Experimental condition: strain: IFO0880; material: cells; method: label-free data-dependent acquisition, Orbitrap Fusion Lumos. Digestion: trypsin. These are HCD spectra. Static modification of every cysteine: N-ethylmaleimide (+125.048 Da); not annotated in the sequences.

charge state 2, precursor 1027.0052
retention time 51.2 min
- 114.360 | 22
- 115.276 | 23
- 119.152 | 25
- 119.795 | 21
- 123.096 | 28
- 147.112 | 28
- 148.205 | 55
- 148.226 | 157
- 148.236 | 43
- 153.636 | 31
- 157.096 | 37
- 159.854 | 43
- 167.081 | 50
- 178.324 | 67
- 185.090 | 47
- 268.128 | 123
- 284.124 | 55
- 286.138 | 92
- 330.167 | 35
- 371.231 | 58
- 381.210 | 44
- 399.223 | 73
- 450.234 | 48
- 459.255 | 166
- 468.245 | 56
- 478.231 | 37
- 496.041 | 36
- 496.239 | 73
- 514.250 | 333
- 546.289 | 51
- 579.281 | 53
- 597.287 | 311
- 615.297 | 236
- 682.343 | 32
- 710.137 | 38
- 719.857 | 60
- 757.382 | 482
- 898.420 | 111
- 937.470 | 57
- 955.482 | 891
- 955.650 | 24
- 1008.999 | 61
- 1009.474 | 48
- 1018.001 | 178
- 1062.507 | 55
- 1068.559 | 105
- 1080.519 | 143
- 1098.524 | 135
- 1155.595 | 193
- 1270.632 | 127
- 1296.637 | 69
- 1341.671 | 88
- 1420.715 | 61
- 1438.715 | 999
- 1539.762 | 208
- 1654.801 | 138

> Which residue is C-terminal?
K, lysine.

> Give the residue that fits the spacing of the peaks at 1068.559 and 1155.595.
The observed gap, 87.036, agrees with the residue mass of serine (S), 87.032.

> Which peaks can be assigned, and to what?
147.112 is y1, 157.096 is a2, 167.081 is b2-H2O, 185.090 is b2, 268.128 is b3-H2O, 284.124 is PAD internal, 286.138 is b3, 330.167 is TLD internal, 371.231 is a4, 381.210 is b4-H2O, 399.223 is b4, 459.255 is y4, 496.239 is b5-H2O, 514.250 is b5, 546.289 is y5, 597.287 is b6-H2O, 615.297 is b6, 719.857 is y14^2, 757.382 is y7, 898.420 is b9, 937.470 is y9-H2O, 955.482 is y9, 1018.001 is p-H2O^2, 1068.559 is y10, 1080.519 is b11-H2O, 1098.524 is b11, 1155.595 is y11, 1270.632 is y12, 1296.637 is b13, 1341.671 is y13, 1420.715 is y14-H2O, 1438.715 is y14, 1539.762 is y15, 1654.801 is y16

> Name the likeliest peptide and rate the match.
PSTLDTPADSLPTPNSPSQK
Probability: 0.99

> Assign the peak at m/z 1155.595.
That peak, m/z 1155.595, is y11: the last 11 residues (SLPTPNSPSQK), charge 1+.